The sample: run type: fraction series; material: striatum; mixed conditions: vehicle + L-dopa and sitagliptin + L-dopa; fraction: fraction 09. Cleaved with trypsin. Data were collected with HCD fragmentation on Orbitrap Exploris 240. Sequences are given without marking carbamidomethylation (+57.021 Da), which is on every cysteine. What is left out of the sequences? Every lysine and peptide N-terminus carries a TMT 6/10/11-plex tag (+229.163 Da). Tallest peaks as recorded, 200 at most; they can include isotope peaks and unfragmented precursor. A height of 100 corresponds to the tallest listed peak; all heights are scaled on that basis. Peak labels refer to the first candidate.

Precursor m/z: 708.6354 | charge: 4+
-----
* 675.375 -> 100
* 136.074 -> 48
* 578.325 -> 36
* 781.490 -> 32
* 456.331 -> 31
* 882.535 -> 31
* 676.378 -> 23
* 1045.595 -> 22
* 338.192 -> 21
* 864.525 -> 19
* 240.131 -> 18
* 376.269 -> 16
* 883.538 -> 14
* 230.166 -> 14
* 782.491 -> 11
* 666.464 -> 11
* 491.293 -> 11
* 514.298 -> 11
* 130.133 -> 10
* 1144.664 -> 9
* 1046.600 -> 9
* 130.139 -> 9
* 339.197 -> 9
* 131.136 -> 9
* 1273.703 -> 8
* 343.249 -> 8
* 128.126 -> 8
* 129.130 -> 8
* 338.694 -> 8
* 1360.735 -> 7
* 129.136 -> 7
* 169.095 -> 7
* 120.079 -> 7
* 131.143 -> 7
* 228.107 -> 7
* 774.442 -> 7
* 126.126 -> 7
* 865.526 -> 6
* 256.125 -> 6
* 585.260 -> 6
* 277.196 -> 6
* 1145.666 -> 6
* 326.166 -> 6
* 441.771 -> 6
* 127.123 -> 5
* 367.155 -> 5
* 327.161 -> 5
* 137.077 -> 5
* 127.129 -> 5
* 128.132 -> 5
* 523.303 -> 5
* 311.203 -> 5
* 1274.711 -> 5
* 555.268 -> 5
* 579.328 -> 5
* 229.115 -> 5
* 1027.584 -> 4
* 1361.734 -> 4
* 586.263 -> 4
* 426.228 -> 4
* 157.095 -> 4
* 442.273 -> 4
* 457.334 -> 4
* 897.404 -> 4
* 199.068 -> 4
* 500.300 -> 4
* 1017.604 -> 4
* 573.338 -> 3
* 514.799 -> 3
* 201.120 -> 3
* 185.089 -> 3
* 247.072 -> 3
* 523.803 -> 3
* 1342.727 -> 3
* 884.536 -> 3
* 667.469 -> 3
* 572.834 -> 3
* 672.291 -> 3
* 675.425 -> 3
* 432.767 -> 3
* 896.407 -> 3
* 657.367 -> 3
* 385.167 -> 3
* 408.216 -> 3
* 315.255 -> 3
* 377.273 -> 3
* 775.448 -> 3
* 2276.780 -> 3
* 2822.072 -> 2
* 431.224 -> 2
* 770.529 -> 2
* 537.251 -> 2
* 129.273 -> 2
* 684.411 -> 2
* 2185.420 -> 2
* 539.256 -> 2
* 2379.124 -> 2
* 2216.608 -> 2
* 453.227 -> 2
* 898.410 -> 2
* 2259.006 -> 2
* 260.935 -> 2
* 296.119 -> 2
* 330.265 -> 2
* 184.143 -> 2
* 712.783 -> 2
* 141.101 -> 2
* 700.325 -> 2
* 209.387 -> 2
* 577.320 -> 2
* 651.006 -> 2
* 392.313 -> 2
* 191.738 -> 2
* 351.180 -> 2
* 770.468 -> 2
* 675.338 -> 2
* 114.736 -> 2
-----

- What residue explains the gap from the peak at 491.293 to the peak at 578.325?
  A difference of 87.032 is observed; it matches serine (S), residue mass 87.032.

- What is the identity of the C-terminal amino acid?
  Lysine (K)

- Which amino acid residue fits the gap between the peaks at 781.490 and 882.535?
  Observed 101.045, residue mass 101.048, matched to threonine (T).

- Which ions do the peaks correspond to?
  376.27 (y1), 491.29 (y2), 578.33 (y3), 675.38 (y4), 338.19 (y4++), 774.44 (y5), 343.25 (b1), 456.33 (b2), 666.46 (b4), 781.49 (b5), 882.54 (b6), 1045.60 (b7), 1144.66 (b8), 1273.70 (b9), 1360.74 (b10), 657.37 (y4-H2O), 864.53 (b6-H2O), 1027.58 (b7-H2O), 1342.73 (b10-H2O), 315.26 (a1), 1017.60 (a7), 141.10 (internal PA-CO), 157.10 (internal SP-CO), 169.10 (internal PA), 185.09 (internal SP), 201.12 (internal LD-CO), 229.12 (internal LD), 240.13 (internal PAA), 247.07 (internal MD), 256.13 (internal SPA), 326.17 (internal PLD), 327.16 (internal SPAA), 339.20 (internal PAAV), 385.17 (internal ESPA), 585.26 (internal PAAVMD), 136.07 (imm(Y)), 230.17 (cleaved tag), 126.13 (tag reporter), 127.12 (tag reporter), 127.13 (tag reporter), 128.13 (tag reporter), 128.13 (tag reporter), 129.13 (tag reporter), 129.14 (tag reporter), 130.13 (tag reporter), 130.14 (tag reporter), 131.14 (tag reporter), 131.14 (tag reporter), 137.08 (imm(Y) isotope), 338.69 (y4++ isotope), 377.27 (y1 isotope), 457.33 (b2 isotope), 579.33 (y3 isotope), 586.26 (internal PAAVMD isotope), 667.47 (b4 isotope), 676.38 (y4 isotope), 775.45 (y5 isotope), 782.49 (b5 isotope), 865.53 (b6-H2O isotope), 883.54 (b6 isotope), 884.54 (b6 2nd isotope), 1046.60 (b7 isotope), 1145.67 (b8 isotope), 1274.71 (b9 isotope), 1361.73 (b10 isotope)

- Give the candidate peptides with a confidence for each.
  LLPLDTYVESPAAVMDLVPSDK, very high, 99%